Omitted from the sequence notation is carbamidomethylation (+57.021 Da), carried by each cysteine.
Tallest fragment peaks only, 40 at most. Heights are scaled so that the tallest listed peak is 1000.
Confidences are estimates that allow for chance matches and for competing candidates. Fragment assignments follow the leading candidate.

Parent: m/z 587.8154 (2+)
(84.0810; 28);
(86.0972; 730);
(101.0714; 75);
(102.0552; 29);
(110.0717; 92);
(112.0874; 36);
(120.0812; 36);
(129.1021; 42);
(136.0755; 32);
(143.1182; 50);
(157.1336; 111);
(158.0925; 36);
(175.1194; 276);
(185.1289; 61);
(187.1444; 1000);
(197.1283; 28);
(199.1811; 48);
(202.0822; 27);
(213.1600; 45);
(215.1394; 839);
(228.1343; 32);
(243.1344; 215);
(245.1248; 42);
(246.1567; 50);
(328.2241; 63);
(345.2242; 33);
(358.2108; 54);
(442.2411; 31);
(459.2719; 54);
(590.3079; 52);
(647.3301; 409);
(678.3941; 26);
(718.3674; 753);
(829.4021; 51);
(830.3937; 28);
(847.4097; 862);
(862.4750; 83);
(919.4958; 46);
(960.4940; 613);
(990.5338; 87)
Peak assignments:
175.1194 → y1
246.1567 → y2
345.2242 → y3
459.2719 → y4
590.3079 → y5
647.3301 → y6
718.3674 → y7
847.4097 → y8
960.4940 → y9
215.1394 → b2
328.2241 → b3
158.0925 → y1-NH3
442.2411 → y4-NH3
829.4021 → y8-H2O
197.1283 → b2-H2O
187.1444 → a2
243.1344 → int(IE)
86.0972 → immonium L/I
102.0552 → immonium E
112.0874 → immonium R-NH3
Suggested sequence: TLIEAGMNVAR
Reliability: 0.99
Theoretical neutral mass: 1173.6176 Da
Error: -1.1 ppm
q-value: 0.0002
Taxon: Streptomyces rimosus
Neutral mass: 1173.616 Da

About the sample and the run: The analysed material came from Streptomyces rimosus subsp. rimosus. The sample: material: cells. Proteins were cut into peptides with trypsin. Spectra from Q Exactive HF. Processing: isotope clusters collapsed and converted to charge 1; other peaks left as measured.